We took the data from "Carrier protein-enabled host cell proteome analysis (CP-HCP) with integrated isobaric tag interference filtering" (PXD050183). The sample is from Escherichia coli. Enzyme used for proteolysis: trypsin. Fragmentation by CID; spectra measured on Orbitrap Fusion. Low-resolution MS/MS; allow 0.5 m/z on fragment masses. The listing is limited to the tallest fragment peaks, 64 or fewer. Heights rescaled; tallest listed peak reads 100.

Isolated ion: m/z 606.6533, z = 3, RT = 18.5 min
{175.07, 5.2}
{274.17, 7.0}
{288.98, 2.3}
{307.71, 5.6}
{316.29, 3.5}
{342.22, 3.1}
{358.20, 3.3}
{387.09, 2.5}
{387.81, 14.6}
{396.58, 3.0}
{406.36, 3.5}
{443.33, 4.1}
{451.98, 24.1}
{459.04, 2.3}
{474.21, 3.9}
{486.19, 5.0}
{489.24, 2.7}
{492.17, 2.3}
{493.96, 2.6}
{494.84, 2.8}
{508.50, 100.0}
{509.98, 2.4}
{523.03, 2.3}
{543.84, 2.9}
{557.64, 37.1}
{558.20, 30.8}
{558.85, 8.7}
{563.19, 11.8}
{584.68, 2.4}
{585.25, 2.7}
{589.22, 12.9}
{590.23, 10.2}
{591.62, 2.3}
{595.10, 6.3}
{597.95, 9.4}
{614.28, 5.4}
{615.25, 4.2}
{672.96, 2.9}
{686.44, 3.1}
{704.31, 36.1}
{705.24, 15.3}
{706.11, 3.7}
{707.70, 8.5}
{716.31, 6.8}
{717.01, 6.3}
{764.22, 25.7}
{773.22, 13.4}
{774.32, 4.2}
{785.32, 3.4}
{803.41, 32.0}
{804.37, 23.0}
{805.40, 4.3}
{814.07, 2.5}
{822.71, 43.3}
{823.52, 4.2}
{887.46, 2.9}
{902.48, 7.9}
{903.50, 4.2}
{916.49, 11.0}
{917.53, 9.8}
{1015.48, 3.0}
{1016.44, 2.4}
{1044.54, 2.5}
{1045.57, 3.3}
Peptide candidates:
1) [TMT6plex]-GAQQC[Carbamidomethyl]QLVDDSLVR, near certain, 99%
Mass error: +4.2 ppm
Cleavages seen: 12 of 13
Organism: Escherichia coli
Precursor neutral mass: 1816.938 Da
Termini: one end was not made by the enzyme
Order not fixed by the main ion series: G1-A2
Peak identities: y1 at 175.07; y2 at 274.17; b2 at 358.20; b5^2 at 387.81; b6^2 at 451.98; y4 at 474.21; b3 at 486.19; b7^2 at 508.50; b8^2 at 557.64; y5 at 589.22; b4 at 614.28; b10^2 at 672.96; y6 at 704.31; y6 M+1 at 705.24; b11^2 at 716.31; b12^2 at 773.22; y7 at 803.41; b13^2 at 822.71; b6 at 902.48; b6 M+1 at 903.50; y8 at 916.49; b7 at 1015.48; b7 M+1 at 1016.44; y9 at 1044.54